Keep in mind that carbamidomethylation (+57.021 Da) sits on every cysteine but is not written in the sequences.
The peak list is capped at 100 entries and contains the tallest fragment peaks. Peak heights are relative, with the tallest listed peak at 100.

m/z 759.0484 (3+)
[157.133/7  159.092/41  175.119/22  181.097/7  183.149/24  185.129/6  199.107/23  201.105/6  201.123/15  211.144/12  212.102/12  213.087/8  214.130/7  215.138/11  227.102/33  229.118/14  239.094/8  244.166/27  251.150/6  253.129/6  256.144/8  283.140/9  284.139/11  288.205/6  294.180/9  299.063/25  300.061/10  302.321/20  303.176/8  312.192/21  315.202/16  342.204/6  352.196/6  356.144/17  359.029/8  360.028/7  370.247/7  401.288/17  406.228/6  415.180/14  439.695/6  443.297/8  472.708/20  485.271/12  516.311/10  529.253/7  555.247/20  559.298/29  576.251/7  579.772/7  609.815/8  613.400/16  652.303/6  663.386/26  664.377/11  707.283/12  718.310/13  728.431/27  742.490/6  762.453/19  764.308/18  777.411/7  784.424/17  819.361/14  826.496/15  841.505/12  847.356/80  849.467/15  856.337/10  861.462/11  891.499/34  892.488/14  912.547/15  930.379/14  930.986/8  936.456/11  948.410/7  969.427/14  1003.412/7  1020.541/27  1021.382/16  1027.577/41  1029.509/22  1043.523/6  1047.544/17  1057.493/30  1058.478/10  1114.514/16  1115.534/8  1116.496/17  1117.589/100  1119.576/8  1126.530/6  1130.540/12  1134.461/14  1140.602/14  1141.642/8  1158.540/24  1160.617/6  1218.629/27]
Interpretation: GRPEDYEPITPEEVFDIIR
Est. probability: 99%
Chemical formula: C102H155N25O34
Calculated mass: 2274.1168 Da
Mass error: +2.9 ppm
Intensity explained: 41%
Bond coverage: 15 of 18
Neutral mass: 2274.123 Da
Peak identities: y1 175.119, b4-NH3++ 212.102, b2 214.130, y2 288.205, internal PIT-H2O 294.180, internal PIT 312.192, internal DII 342.204, internal PEE 356.144, y3 401.288, b7-H2O++ 415.180, b8++ 472.708, y4 516.311, b9++ 529.253, b5 555.247, y9++ 559.298, b10++ 579.772, y10++ 609.815, y5 663.386, b6 718.310, y6 762.453, a7 819.361, b7 847.356, y7 891.499, y8 1020.541, b9 1057.493, y9 1117.589, a10 1130.540, b10 1158.540, y10 1218.629

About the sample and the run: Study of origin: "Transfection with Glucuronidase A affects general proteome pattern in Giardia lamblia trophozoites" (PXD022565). The origin of the sample is Giardia duodenalis assemblage B. The sample: strain: WBC6; material: trophozoites; genotype: wild type (untransfected); medium: modified TYI-S-33. Digest: trypsin. The instrument in this experiment was Q Exactive HF; ions were fragmented by HCD.